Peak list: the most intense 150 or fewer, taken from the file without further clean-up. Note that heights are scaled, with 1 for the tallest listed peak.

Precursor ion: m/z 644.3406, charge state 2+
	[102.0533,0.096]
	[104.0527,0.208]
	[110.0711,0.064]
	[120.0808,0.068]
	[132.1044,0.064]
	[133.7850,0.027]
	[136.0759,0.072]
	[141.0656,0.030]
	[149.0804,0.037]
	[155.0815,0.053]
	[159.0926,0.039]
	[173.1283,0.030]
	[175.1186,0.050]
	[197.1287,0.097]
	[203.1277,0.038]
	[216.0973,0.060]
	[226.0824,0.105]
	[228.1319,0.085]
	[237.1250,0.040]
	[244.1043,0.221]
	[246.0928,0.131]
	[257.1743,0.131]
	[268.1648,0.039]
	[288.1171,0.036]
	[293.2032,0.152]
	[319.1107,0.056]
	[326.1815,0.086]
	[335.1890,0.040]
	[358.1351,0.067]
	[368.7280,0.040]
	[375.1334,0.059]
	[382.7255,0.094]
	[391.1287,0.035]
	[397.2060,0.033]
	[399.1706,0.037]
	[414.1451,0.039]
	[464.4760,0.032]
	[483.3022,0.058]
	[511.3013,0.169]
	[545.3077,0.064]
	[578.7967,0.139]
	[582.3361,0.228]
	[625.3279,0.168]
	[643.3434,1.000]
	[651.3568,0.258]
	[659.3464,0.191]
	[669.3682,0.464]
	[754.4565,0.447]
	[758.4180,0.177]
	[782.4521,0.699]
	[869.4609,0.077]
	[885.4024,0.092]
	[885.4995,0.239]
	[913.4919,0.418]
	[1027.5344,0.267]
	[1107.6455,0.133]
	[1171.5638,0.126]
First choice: RSPGLASIMNEI
Conf.: confident, 99%
Other possibilities: nothing close
Modified residues: none
Calculated mass: 1286.6653 Da
Matched intensity: 52%
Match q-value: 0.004
Source protein: Vitellogenin (AOXY_G13921, A0AAD8D8W9)
Neutral mass: 1286.667 Da
Termini: one end was not made by the enzyme
Ions assigned: b8 = 782.4521, b7 = 669.3682, a8 = 754.4565, b9 = 913.4919, b10 = 1027.5344, b7-H2O = 651.3568, a9 = 885.4995, b6 = 582.3361, imm. M = 104.0527, b5 = 511.3013, b11 2+ = 578.7967, internal MN = 246.0928, b8-H2O 2+ = 382.7255, b7-H2O 2+ = 326.1815, y1 = 132.1044, internal MNE = 375.1334, a5 = 483.3022, internal PG = 155.0815, b7 2+ = 335.1890, internal PGL = 268.1648

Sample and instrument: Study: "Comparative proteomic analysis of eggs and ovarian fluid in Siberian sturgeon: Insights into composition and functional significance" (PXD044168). The sample was obtained from Acipenser baerii. Comparative proteomic study of eggs and ovarian fluid collected from the same five hormonally stimulated Siberian sturgeon females in the spawning season. The aim was to characterise the protein composition of both materials and identify differentially abundant proteins and their functions. Enzyme used for proteolysis: trypsin. MS used: Orbitrap Exploris 480.